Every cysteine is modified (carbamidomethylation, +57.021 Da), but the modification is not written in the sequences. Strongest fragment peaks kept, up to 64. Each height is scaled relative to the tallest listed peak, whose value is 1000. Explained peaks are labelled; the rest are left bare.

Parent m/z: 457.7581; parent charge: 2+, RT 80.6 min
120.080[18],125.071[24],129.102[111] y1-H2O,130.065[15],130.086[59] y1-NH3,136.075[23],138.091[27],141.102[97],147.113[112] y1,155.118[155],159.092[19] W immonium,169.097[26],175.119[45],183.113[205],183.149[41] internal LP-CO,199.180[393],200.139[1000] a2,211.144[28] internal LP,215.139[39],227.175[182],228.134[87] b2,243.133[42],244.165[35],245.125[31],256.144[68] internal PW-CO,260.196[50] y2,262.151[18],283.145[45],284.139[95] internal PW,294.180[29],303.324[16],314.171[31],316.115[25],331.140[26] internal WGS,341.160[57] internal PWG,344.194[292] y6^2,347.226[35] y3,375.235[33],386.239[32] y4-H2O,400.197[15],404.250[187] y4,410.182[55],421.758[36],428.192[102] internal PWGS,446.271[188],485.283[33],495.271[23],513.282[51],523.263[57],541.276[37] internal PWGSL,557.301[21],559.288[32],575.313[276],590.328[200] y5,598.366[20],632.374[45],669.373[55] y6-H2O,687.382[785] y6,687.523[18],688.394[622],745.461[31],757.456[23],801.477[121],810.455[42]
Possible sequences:
- NLPWGSLK 99%
Molecular formula: C43H67N11O11
Calculated monoisotopic mass: 913.5022 Da
Error: -0.6 ppm
Matched intensity: 52%
Backbone bonds with an ion: 6 of 7
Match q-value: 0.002
Measured neutral mass: 913.502 Da
Order taken from the database: N1-L2

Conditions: Proteins were proteolysed with trypsin. The fragments were produced by HCD.